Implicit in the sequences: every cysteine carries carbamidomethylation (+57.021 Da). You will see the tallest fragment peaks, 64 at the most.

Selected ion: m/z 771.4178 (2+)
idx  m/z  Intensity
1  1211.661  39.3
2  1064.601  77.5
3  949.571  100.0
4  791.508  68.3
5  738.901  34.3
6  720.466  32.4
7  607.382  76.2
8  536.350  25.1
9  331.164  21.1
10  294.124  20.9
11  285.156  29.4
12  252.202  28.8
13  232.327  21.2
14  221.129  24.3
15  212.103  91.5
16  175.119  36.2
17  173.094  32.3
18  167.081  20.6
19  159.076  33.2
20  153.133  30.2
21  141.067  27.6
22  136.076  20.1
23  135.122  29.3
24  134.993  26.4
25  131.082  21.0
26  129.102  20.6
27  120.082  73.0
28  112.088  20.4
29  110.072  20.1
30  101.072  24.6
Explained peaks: 949.571 is y10, 212.103 is b3-H2O, 1064.601 is y11, 607.382 is y6, 120.082 is immonium F, 791.508 is y8, 1211.661 is y12, 159.076 is b2, 720.466 is y7, 173.094 is int TA, 153.133 is y1, 285.156 is int NAV, 135.122 is y1-H2O, 252.202 is y2, 141.067 is b2-H2O, 536.350 is y5, 331.164 is b4, 131.082 is a2
Best candidate: GTATFDGTAIANAVVK[Label:13C(6)], 99%
Modified residues: a heavy SILAC label on K16; Elemental formula: C61[13C]6H110N18O23; Monoisotopic mass: 1540.8193 Da; Explained intensity: 74%; Bonds covered: 10 of 15; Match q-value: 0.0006; From protein: DNA mismatch repair protein Msh6 (Msh6, P54276); Observed mass: 1540.821 Da

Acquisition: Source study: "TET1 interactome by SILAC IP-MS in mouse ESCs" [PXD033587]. organism=Mus musculus. Recorded for this sample: material: embryonic stem cells; silac mix: Tet1 FLAG IP (light) vs empty vector IP (heavy). Digestion of the proteins employed trypsin. Peptides were fragmented with HCD and the spectra were recorded on LTQ Orbitrap Velos.